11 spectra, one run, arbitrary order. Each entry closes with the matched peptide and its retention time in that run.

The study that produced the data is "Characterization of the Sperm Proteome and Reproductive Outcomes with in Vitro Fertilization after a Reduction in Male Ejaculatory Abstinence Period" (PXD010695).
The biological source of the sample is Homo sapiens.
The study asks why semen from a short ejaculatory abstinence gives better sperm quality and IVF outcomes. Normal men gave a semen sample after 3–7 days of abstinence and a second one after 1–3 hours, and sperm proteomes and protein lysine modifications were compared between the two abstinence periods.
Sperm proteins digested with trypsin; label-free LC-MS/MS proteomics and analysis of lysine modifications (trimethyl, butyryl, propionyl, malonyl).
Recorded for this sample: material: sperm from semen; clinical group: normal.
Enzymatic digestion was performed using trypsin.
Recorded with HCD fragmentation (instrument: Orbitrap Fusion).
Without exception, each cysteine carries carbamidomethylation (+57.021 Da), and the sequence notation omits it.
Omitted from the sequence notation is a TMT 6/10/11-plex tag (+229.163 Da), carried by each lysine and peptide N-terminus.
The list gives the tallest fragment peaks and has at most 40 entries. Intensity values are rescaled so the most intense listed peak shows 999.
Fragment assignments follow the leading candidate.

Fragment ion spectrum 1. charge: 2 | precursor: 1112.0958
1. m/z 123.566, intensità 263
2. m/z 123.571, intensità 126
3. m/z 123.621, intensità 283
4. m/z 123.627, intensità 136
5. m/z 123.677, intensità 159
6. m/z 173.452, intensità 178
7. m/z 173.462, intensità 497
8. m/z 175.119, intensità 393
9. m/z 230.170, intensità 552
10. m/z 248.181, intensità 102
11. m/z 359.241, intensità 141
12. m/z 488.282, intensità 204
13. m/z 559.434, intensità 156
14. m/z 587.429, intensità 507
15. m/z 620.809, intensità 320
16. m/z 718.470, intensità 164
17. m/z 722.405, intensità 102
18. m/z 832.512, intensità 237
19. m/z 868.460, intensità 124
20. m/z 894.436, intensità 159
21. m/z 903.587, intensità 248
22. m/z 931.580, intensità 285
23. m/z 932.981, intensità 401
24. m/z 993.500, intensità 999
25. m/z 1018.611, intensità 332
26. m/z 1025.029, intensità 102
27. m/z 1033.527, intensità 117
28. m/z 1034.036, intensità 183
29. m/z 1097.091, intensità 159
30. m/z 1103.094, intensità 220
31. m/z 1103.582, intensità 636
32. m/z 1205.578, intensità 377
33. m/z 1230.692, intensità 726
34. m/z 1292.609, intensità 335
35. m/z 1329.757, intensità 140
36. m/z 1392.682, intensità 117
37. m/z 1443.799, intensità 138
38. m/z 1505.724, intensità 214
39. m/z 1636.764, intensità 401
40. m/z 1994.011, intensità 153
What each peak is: 175.119 is y1 +R, 359.241 is y3 +LA, 488.282 is y4 +E, 894.436 is y7 +NYE, 993.500 is y8 +V, 1205.578 is y10 +PD, 1292.609 is y11 +S, 1505.724 is y13 +NV, 1636.764 is y14 +M, 587.429 is b1 +K, 718.470 is b2 +M, 832.512 is b3 +N, 931.580 is b4 +V, 1018.611 is b5 +S, 1230.692 is b7 +PD, 1329.757 is b8 +V, 1443.799 is b9 +N, 722.405 is b9 2+, 868.460 is b11 2+ +YE, 932.981 is b12 2+ +E, 559.434 is a1, 903.587 is a4, 1103.094 is p-H2O 2+, 1103.582 is p-NH3 2+, 230.170 is intact tag
Call: KMNVSPDVNYEELAR (confident)
Retention time: 22.9 min

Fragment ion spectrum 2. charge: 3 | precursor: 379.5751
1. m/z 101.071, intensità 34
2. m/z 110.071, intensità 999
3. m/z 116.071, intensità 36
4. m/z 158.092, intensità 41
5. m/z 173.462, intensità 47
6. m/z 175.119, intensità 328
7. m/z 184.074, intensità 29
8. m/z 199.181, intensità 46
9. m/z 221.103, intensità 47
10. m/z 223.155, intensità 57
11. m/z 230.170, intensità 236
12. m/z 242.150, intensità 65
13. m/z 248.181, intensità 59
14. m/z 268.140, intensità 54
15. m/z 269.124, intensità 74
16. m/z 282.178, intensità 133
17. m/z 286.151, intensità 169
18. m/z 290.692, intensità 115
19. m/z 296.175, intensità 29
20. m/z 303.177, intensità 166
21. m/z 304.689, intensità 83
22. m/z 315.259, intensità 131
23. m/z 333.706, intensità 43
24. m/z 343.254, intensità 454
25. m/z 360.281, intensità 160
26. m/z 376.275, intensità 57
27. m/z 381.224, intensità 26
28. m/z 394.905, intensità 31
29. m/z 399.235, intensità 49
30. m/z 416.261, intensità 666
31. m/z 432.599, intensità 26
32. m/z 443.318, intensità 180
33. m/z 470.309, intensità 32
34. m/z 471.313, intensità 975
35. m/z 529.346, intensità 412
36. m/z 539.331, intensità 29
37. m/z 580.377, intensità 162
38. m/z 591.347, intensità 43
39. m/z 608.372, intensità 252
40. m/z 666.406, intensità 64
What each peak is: 175.119 is y1 +R, 303.177 is y2 +Q, 416.261 is y3 +I, 529.346 is y4 +I, 666.406 is y5 +H, 333.706 is y5 2+, 343.254 is b1 +L, 471.313 is b2 +Q, 608.372 is b3 +H, 304.689 is b3 2+, 158.092 is y1-NH3, 286.151 is y2-NH3, 399.235 is y3-NH3, 591.347 is b3-NH3, 296.175 is b3-NH3 2+, 315.259 is a1, 443.318 is a2, 580.377 is a3, 242.150 is internal IQ, 101.071 is immonium Q, 110.071 is immonium H, 230.170 is intact tag
Call: LQHIIQR (confident)
Retention time: 16.8 min

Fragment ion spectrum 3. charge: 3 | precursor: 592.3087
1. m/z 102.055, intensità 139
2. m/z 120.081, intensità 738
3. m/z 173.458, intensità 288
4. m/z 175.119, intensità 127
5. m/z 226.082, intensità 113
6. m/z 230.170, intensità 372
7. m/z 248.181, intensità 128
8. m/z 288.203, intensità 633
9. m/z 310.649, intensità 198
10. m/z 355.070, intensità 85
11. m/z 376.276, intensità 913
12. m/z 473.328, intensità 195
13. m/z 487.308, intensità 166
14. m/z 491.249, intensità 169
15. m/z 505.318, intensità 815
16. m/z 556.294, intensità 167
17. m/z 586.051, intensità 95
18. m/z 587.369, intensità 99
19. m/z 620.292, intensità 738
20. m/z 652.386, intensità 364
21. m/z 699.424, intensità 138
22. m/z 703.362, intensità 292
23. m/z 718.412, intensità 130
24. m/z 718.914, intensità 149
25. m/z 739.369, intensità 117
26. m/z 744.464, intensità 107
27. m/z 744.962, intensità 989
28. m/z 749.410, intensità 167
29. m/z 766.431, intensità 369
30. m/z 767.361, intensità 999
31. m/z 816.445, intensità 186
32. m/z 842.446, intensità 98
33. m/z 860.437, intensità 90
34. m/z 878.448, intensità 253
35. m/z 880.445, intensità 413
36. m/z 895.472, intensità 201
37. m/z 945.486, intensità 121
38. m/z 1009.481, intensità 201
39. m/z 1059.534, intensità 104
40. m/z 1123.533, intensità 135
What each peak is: 376.276 is y1 +K, 505.318 is y2 +E, 652.386 is y3 +F, 766.431 is y4 +N, 895.472 is y5 +E, 491.249 is b2 +M[+15.9949]N, 620.292 is b3 +E, 767.361 is b4 +F, 880.445 is b5 +L, 1009.481 is b6 +E, 1123.533 is b7 +N, 487.308 is y2-H2O, 749.410 is y4-NH3, 878.448 is y5-NH3, 556.294 is b3-CH4SO, 703.362 is b4-CH4SO, 816.445 is b5-CH4SO, 945.486 is b6-CH4SO, 1059.534 is b7-CH4SO, 739.369 is a4, 102.055 is immonium E, 120.081 is immonium F, 230.170 is intact tag
Call: M[+15.9949]NEFLENFEK (confident)
Retention time: 28.8 min

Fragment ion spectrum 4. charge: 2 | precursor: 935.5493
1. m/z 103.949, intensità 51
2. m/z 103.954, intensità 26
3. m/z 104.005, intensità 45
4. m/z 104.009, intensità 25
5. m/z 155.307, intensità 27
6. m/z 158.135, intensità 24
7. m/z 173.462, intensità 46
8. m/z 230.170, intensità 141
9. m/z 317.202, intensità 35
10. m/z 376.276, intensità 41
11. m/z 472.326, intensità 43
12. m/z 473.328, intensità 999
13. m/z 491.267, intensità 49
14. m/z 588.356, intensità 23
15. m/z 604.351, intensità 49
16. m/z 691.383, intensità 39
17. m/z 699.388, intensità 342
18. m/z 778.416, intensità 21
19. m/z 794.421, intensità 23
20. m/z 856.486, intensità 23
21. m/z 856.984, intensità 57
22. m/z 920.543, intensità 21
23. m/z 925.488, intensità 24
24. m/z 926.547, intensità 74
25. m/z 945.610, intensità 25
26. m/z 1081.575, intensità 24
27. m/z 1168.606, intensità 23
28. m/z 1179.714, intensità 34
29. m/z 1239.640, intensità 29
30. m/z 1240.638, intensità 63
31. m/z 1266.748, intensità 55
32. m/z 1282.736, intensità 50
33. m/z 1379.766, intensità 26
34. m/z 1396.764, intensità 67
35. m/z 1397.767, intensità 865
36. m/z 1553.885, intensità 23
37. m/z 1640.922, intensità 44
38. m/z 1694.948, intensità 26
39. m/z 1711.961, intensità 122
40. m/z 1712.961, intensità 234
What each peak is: 376.276 is y1 +K, 473.328 is y2 +P, 588.356 is y3 +D, 945.610 is y4 +K, 1179.714 is y6 +SF, 1266.748 is y7 +S, 1553.885 is y10 +SSI, 317.202 is b1 +S, 491.267 is b3 +SS, 604.351 is b4 +I, 691.383 is b5 +S, 778.416 is b6 +S, 925.488 is b7 +F, 1282.736 is b8 +K, 1397.767 is b9 +D, 699.388 is b9 2+, 1379.766 is b9-H2O, 926.547 is p-H2O 2+, 230.170 is intact tag
Call: SSSISSFKDPK (confident)
Retention time: 19.9 min

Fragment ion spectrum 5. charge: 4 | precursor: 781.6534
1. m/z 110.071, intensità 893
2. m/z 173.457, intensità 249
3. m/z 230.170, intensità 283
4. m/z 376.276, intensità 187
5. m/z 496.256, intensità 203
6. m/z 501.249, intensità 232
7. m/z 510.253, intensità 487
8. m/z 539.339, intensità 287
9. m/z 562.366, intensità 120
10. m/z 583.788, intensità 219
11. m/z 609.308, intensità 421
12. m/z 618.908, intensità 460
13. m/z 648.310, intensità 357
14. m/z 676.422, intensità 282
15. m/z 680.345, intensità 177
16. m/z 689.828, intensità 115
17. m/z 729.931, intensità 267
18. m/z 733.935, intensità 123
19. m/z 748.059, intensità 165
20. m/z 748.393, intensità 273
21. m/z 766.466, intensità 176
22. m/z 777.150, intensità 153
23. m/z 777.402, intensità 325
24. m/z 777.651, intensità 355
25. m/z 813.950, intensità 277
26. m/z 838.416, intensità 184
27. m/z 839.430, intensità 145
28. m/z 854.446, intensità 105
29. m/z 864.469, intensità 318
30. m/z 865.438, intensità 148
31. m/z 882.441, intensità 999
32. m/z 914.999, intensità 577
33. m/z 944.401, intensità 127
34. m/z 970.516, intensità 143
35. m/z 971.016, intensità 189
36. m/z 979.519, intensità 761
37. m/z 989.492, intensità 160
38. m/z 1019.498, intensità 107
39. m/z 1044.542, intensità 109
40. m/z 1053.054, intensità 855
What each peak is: 376.276 is y1 +K, 539.339 is y2 +Y, 766.466 is y4 +NI, 562.366 is y5 2+ +K, 618.908 is y6 2+ +I, 676.422 is y7 2+ +D, 733.935 is y8 2+ +D, 813.950 is y9 2+ +C, 864.469 is y10 2+ +T, 914.999 is y11 2+ +T, 979.519 is y12 2+ +E, 1053.054 is y13 2+ +F, 748.059 is y14 3+ +H, 609.308 is b3 +TYD, 680.345 is b4 +A, 882.441 is b6 +TT, 1019.498 is b7 +H, 510.253 is b7 2+, 583.788 is b8 2+ +F, 648.310 is b9 2+ +E, 944.401 is b14 2+, 970.516 is y12-H2O 2+, 1044.542 is y13-NH3 2+, 501.249 is b7-H2O 2+, 689.828 is b10-H2O 2+, 854.446 is a6, 777.150 is p-H2O 4+, 777.402 is p-NH3 4+, 110.071 is immonium H, 230.170 is intact tag, 748.393 is y14 3+ iso1, 777.651 is p-NH3 4+ iso1, 971.016 is y12-H2O 2+ iso1
Call: TYDATTHFETTCDDIKNIYK (confident)
Retention time: 24.9 min

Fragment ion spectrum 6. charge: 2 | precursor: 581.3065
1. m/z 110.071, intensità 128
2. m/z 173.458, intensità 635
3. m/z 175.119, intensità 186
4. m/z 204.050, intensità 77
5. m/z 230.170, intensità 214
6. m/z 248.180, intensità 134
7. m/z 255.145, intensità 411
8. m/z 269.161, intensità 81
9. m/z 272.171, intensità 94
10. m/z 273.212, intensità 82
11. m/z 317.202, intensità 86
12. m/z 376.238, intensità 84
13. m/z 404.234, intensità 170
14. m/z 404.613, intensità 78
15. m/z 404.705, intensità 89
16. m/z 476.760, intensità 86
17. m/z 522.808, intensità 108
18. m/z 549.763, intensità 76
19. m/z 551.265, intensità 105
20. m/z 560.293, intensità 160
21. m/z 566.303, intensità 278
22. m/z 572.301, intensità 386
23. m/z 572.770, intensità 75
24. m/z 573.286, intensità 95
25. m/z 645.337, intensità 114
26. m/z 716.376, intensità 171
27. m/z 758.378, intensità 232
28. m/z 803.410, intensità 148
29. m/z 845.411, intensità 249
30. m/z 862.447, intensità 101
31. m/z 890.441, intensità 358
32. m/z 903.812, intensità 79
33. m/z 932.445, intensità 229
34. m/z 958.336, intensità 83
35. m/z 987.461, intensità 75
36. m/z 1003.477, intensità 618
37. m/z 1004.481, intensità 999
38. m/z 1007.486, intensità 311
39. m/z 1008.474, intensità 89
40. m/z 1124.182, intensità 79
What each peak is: 175.119 is y1 +R, 272.171 is y2 +P, 758.378 is y8, 845.411 is y9 +S, 317.202 is b1 +S, 404.234 is b2 +S, 645.337 is b5 +PSG, 716.376 is b6 +A, 803.410 is b7 +S, 890.441 is b8 +S, 255.145 is y2-NH3, 376.238 is a2, 862.447 is a8, 572.301 is p-H2O 2+, 230.170 is intact tag
Call: SSPSGASSPR (confident)
Retention time: 7.5 min

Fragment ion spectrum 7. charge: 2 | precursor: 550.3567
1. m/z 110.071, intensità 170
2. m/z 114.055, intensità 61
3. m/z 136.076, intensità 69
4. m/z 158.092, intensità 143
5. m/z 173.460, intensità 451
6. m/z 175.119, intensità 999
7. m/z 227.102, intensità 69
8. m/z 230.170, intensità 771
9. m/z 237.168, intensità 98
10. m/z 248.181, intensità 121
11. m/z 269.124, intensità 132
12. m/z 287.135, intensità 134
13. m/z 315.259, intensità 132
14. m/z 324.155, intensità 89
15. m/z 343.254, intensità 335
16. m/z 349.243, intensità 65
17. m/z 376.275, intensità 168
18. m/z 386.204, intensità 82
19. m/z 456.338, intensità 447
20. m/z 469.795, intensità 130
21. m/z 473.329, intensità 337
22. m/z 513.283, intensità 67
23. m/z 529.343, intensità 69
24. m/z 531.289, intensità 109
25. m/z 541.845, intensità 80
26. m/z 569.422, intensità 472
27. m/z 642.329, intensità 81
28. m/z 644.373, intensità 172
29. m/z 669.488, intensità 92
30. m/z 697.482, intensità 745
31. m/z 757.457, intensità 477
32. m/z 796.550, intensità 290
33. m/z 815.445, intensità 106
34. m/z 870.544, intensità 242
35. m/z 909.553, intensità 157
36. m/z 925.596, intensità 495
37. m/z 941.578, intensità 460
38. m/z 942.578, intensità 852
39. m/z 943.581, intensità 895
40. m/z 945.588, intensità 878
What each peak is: 175.119 is y1 +R, 531.289 is y4 +QVE, 644.373 is y5 +I, 757.457 is y6 +L, 343.254 is b1 +L, 456.338 is b2 +L, 569.422 is b3 +I, 697.482 is b4 +Q, 796.550 is b5 +V, 925.596 is b6 +E, 158.092 is y1-NH3, 287.135 is y2-NH3, 386.204 is y3-NH3, 513.283 is y4-H2O, 315.259 is a1, 669.488 is a4, 541.845 is p-NH3 2+, 230.170 is intact tag
Call: LLIQVER (confident)
Retention time: 25.3 min

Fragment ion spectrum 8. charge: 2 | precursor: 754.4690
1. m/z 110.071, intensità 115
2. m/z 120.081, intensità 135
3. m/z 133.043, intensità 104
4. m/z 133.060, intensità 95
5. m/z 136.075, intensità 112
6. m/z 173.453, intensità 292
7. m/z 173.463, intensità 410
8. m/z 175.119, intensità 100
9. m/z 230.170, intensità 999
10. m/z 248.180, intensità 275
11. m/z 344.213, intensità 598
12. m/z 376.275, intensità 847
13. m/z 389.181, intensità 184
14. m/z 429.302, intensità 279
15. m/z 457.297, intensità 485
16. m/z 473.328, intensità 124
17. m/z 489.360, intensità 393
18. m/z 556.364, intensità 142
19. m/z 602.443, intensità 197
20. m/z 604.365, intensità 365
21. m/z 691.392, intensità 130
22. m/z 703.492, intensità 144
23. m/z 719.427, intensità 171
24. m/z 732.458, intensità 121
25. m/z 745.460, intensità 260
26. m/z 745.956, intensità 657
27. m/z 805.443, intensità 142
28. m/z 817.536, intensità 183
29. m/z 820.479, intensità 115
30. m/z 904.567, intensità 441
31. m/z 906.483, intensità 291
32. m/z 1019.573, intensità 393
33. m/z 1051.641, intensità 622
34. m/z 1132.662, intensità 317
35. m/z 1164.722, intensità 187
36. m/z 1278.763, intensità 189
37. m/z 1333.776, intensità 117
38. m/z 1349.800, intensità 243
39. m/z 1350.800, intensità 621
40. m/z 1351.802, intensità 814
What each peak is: 376.275 is y1 +K, 489.360 is y2 +L, 602.443 is y3 +L, 703.492 is y4 +T, 817.536 is y5 +N, 904.567 is y6 +S, 1051.641 is y7 +F, 1164.722 is y8 +I, 344.213 is b1 +N, 457.297 is b2 +I, 604.365 is b3 +F, 691.392 is b4 +S, 805.443 is b5 +N, 906.483 is b6 +T, 1019.573 is b7 +L, 1132.662 is b8 +L, 429.302 is a2, 745.460 is p-H2O 2+, 745.956 is p-NH3 2+, 120.081 is immonium F, 230.170 is intact tag
Call: NIFSNTLLK (confident)
Retention time: 30.6 min

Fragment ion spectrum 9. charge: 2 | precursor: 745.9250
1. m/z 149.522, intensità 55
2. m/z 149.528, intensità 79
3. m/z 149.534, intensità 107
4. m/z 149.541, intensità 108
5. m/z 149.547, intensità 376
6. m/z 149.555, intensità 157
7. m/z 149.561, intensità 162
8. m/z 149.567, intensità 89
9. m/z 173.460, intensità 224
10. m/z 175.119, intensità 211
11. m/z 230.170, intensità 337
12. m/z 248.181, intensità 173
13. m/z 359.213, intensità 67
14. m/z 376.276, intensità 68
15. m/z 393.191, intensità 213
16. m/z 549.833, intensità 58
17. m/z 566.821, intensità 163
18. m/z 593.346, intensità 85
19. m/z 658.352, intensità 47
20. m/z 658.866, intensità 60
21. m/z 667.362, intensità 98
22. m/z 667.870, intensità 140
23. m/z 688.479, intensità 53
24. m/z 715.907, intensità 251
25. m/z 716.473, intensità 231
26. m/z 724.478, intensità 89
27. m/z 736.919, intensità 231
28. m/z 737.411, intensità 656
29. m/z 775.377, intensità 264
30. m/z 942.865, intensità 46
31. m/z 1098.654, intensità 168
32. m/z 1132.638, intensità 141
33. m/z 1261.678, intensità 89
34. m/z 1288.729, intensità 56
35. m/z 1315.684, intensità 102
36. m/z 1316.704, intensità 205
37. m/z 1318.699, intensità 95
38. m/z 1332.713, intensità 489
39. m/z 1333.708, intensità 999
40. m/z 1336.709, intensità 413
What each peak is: 175.119 is y1 +R, 393.191 is y3 +SM, 775.377 is y7, 1132.638 is y8 +K, 566.821 is y8 2+, 359.213 is b1 +E, 716.473 is b2 +K, 1098.654 is b6, 549.833 is b6 2+, 593.346 is b7 2+ +S, 658.866 is b8 2+ +M, 688.479 is a2, 736.919 is p-H2O 2+, 737.411 is p-NH3 2+, 230.170 is intact tag
Call: EKPGVESMR (confident)
Retention time: 14.5 min

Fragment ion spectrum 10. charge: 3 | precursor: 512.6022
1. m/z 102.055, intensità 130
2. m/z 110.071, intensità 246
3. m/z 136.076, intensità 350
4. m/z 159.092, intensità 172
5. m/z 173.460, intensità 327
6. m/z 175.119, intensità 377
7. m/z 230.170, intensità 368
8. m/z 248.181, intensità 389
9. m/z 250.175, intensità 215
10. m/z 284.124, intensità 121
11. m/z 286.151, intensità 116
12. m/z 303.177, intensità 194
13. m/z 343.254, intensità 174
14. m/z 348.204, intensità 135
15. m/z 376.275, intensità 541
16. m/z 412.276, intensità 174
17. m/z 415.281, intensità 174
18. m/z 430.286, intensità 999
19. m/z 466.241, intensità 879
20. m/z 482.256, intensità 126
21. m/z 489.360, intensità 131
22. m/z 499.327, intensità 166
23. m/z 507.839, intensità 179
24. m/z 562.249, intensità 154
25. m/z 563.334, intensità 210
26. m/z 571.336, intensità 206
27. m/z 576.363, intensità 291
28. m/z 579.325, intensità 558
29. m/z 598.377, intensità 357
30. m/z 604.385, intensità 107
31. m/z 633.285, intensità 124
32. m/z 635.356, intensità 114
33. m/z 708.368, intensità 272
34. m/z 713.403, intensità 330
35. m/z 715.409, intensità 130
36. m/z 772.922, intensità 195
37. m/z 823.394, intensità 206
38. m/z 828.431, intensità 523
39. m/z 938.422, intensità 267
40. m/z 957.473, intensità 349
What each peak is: 175.119 is y1 +R, 303.177 is y2 +Q, 466.241 is y3 +Y, 579.325 is y4 +L, 708.368 is y5 +E, 823.394 is y6 +D, 938.422 is y7 +D, 343.254 is b1 +L, 430.286 is b2 +S, 598.377 is b4 +PA, 713.403 is b5 +D, 828.431 is b6 +D, 957.473 is b7 +E, 286.151 is y2-NH3, 412.276 is b2-H2O, 284.124 is internal PAD, 102.055 is immonium E, 136.076 is immonium Y, 230.170 is intact tag
Call: LSPADDELYQR (confident)
Retention time: 21.8 min

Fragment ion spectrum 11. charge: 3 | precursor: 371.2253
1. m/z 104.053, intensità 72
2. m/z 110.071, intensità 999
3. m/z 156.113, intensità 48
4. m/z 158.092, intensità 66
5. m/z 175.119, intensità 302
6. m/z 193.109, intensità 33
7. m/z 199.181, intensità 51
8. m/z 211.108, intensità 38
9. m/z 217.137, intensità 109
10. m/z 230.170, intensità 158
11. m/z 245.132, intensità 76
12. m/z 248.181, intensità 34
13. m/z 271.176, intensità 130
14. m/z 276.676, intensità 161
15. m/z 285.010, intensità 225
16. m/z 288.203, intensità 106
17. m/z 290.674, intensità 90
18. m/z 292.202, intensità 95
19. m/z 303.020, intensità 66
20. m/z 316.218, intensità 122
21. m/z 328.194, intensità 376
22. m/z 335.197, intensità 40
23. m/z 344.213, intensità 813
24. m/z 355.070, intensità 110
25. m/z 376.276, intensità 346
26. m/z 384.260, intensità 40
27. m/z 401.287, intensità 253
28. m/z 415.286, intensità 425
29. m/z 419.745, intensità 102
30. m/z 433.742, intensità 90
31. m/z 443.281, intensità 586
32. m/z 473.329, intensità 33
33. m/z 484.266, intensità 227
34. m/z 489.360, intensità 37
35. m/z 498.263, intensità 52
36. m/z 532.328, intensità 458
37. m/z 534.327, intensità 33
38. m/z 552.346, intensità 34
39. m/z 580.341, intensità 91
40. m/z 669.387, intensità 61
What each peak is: 175.119 is y1 +R, 288.203 is y2 +L, 401.287 is y3 +L, 532.328 is y4 +M, 669.387 is y5 +H, 335.197 is y5 2+, 344.213 is b1 +N, 443.281 is b2 +V, 580.341 is b3 +H, 290.674 is b3 2+, 158.092 is y1-NH3, 271.176 is y2-NH3, 384.260 is y3-NH3, 316.218 is a1, 415.286 is a2, 552.346 is a3, 217.137 is internal ML-CO, 245.132 is internal ML, 104.053 is immonium M, 110.071 is immonium H, 230.170 is intact tag
Call: NVHMLLR (confident)
Retention time: 19.0 min